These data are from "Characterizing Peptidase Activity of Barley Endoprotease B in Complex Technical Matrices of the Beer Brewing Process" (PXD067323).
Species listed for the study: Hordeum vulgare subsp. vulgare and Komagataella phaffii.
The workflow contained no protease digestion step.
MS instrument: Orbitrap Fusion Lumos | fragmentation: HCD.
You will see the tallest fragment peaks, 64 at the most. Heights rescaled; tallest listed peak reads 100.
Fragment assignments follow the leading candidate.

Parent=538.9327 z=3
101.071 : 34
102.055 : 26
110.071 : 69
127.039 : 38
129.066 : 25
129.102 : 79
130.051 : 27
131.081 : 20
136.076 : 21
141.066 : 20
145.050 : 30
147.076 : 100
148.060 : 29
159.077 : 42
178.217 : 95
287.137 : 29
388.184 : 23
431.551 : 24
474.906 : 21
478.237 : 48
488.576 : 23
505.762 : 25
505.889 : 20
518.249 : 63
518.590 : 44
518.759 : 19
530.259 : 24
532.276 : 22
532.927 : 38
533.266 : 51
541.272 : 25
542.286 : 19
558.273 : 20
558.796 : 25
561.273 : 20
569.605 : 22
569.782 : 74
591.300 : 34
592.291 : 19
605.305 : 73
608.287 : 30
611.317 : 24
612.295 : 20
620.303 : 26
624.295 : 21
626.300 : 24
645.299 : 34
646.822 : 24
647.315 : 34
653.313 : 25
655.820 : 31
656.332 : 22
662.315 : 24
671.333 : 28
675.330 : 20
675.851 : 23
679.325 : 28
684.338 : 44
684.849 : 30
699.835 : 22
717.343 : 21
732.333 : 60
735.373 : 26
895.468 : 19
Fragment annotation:
| m/z | ion |
|---|---|
| 147.076 | y2+ |
| 895.468 | b9+ |
| 505.762 | b10++ |
| 541.272 | b11++ |
| 569.782 | b12++ |
| 605.305 | b13++ |
| 655.820 | b14++ |
| 684.338 | b15++ |
| 129.066 | y2-H2O+ |
| 287.137 | y4-H2O+ |
| 388.184 | y5-H2O+ |
| 532.276 | b11-H2O++ |
| 561.273 | b12-NH3++ |
| 646.822 | b14-H2O++ |
| 647.315 | b14-NH3++ |
| 675.330 | b15-H2O++ |
| 532.927 | parent-H2O+++ |
| 533.266 | parent-NH3+++ |
| 101.071 | imm(Q) |
| 102.055 | imm(E) |
Sequence: ARKEPGQAGDAGATGTGA (90%)
Molecular formula: C64H107N23O26
Theoretical neutral mass: 1613.7758 Da
Bond coverage: 8 of 17
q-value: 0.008
Species: Hordeum vulgare
Residues the ladder does not order: A1-G9, G17-A18